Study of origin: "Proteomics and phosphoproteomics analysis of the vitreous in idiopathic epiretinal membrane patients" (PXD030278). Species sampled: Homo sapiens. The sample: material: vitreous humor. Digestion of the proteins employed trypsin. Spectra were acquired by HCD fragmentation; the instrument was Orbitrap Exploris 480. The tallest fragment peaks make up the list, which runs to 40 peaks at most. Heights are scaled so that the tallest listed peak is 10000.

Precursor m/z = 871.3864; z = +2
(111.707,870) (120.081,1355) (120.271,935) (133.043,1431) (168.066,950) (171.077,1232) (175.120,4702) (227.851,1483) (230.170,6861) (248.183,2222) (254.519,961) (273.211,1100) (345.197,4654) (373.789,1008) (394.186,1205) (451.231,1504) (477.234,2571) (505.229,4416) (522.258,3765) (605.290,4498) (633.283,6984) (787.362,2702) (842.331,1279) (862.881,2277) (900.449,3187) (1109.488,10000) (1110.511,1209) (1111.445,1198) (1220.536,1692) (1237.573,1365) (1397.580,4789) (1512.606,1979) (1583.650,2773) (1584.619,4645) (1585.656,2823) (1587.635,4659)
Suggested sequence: (tmt)-DC(cam)QPGLC(cam)C(cam)AFQ(deam)R - 98%
Chemical formula: C68[13C]4H113N20[15N]O23S3 | Monoisotopic mass: 1740.7585 Da | Explained intensity: 62% | Cleavages seen: 7 of 11 | Protein: Dickkopf-related protein 3 (DKK3, Q9UBP4) | Species: Homo sapiens | Observed mass: 1740.758 Da | Stretches of unproven order: P4-G5, C7-A9, F10-Q11
Assignments: {"120.081": "F immonium", "133.043": "C(cam) immonium", "175.120": "y1", "230.170": "whole tag", "345.197": "b1", "451.231": "y3", "477.234": "a2", "505.229": "b2", "605.290": "a3", "633.283": "b3", "787.362": "b5", "842.331": "y6", "862.881": "parent-NH3++", "900.449": "b6", "1109.488": "y9", "1397.580": "y11"}